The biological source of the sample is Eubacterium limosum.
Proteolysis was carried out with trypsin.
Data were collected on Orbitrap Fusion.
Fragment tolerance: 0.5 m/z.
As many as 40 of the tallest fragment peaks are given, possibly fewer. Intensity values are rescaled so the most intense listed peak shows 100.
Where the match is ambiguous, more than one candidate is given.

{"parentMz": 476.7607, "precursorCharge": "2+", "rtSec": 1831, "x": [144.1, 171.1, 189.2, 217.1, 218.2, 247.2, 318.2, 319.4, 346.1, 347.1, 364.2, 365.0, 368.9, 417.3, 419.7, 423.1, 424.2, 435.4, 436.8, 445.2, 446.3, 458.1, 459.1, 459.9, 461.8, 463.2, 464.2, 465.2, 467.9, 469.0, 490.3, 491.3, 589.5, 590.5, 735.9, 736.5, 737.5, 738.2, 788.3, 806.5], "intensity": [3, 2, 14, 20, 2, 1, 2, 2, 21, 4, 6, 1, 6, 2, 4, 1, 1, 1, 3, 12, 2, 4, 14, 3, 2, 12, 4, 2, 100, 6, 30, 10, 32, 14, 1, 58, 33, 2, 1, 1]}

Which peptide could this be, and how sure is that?
  DTFVPVFK (confidence 0.99)

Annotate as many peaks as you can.
189.2 is a2, 217.1 is b2, 346.1 is b3-H2O, 364.2 is b3, 368.9 is y6++, 445.2 is b4-H2O, 446.3 is b4-H2O 13C, 463.2 is b4, 464.2 is b4 13C, 467.9 is precursor-H2O++, 490.3 is y4, 491.3 is y4 13C, 589.5 is y5, 590.5 is y5 13C, 736.5 is y6, 737.5 is y6 13C

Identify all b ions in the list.
b2, b3 and b4.